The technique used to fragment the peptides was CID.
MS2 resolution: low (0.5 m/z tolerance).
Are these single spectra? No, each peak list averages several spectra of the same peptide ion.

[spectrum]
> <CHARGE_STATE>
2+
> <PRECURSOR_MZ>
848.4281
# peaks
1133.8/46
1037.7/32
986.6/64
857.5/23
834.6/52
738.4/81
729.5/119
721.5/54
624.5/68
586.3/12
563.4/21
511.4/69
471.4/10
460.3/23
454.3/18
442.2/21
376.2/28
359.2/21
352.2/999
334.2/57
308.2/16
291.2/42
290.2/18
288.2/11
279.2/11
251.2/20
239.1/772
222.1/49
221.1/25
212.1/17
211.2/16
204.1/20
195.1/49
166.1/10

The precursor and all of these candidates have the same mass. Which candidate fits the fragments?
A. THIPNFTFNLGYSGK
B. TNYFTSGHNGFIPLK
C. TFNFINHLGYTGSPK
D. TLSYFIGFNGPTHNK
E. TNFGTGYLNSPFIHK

A, i.e. THIPNFTFNLGYSGK.

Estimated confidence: near certain, 99%
Fragment matches:
- y2, 204.1
- a2, 211.2
- b2-H2O, 221.1
- b2-NH3, 222.1
- b2, 239.1
- y3, 291.2
- b3-H2O, 334.2
- b3, 352.2
- y4, 454.3
- y5, 511.4
- b5, 563.4
- y6, 624.5
- y7-NH3, 721.5
- y13^2, 729.5
- y7, 738.4
- y9, 986.6
- y10, 1133.8